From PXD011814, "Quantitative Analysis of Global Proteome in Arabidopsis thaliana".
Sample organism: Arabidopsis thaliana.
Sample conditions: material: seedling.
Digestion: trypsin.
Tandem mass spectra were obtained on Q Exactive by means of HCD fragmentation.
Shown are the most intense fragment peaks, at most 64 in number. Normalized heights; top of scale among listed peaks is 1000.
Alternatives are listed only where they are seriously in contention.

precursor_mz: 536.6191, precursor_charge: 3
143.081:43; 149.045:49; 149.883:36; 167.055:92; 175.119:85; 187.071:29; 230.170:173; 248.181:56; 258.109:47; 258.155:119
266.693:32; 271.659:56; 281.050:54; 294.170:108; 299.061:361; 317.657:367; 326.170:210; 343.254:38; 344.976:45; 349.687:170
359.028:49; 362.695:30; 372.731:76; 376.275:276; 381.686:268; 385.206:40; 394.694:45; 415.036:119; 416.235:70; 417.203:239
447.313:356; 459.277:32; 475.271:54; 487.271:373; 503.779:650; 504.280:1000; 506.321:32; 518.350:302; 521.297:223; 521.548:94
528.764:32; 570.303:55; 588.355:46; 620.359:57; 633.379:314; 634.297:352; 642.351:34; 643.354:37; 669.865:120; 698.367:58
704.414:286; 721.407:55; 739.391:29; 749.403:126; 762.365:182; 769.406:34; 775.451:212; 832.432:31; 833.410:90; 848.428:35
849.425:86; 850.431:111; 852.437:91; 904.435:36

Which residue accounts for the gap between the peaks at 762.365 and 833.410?
The two peaks differ by 71.045; this matches alanine (A), residue mass 71.037.

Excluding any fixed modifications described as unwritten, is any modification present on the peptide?
Yes (a TMT 6/10/11-plex tag on the N-terminus, oxidation on M4 and a TMT 6/10/11-plex tag on K12).

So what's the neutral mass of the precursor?
Taking the proton mass 1.00728 off the m/z and then multiplying by 3 gives 1606.835 Da.

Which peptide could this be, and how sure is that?
[+229.1629]-GEAM[+15.9949]QAAADAAK[+229.1629]
ID confidence: 0.99

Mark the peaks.
230.170 is intact tag, 258.109 is int AAD, 376.275 is y1, 416.235 is b2, 447.313 is y2, 459.277 is a3, 487.271 is b3, 518.350 is y3, 633.379 is y4, 698.367 is b5-CH4SO, 704.414 is y5, 762.365 is b5, 769.406 is b6-CH4SO, 775.451 is y6, 833.410 is b6, 904.435 is b7

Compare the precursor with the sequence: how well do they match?
Calculated m/z: 536.6203; error: -2.2 ppm.

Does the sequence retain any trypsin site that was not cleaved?
None were missed.

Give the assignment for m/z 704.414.
It is y5 at m/z 704.414: the last 5 residues (ADAAK), charge 1+.